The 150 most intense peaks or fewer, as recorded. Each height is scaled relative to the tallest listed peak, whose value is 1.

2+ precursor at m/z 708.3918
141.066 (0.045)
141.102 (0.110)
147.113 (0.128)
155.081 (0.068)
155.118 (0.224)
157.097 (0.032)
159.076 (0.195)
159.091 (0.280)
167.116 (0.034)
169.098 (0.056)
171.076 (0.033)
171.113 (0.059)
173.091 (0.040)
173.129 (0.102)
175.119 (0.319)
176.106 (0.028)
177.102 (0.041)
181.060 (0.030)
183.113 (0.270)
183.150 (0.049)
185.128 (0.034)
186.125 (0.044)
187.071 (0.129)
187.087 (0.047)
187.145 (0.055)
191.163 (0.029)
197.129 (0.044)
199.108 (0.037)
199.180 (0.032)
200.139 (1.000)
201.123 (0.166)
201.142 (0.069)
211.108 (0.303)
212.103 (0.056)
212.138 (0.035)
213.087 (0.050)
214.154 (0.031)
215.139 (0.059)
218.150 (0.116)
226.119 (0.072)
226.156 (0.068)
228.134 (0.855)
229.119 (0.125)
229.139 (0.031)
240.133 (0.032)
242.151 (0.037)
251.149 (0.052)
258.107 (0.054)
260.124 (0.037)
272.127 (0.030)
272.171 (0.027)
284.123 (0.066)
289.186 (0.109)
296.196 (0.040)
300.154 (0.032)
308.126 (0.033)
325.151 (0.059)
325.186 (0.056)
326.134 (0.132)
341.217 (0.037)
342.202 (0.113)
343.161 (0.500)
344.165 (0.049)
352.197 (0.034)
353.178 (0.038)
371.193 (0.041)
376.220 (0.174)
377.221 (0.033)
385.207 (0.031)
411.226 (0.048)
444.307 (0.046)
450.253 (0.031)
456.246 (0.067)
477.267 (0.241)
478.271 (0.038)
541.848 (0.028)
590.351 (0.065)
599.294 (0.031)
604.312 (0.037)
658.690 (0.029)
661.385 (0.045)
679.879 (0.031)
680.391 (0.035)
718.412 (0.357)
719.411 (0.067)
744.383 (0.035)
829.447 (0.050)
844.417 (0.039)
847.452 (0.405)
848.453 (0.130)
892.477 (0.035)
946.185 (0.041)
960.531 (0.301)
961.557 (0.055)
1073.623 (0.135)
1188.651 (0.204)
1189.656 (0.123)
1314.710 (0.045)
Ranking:
1. NLDLLEGAITSAAK	firm, 99%
Modified residues: none
Elemental formula: C61H106N16O22
Intensity explained: 68%
Bond coverage: 12 of 13
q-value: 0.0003
Fragment assignments: 141.066 int SA-H2O | 147.113 y1 | 159.076 int SA | 185.128 int AI | 187.071 int EG | 187.145 int IT-CO | 197.129 int IT-H2O | 200.139 a2 | 201.123 y2-NH3 | 201.142 a2 M+1 | 211.108 b2-NH3 | 215.139 int IT | 218.150 y2 | 228.134 b2 | 229.119 int LD | 229.139 b2 M+1 | 242.151 int GAI | 258.107 int EGA | 260.124 int TSA | 289.186 y3 | 300.154 int LEG | 325.151 b3-H2O | 326.134 b3-NH3 | 342.202 int LDL | 343.161 b3 | 344.165 b3 M+1 | 371.193 int LEGA | 376.220 y4 | 377.221 y4 M+1 | 456.246 b4 | 477.267 y5 | 478.271 y5 M+1 | 590.351 y6 | 661.385 y7 | 718.412 y8 | 719.411 y8 M+1 | 829.447 y9-H2O | 847.452 y9 | 848.453 y9 M+1 | 960.531 y10 | 1073.623 y11 | 1188.651 y12 | 1189.656 y12 M+1

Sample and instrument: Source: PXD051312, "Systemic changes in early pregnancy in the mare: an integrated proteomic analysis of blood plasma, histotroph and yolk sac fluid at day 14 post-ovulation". This sample is of Equus caballus origin. Protein cleavage by trypsin. Frag. method: HCD.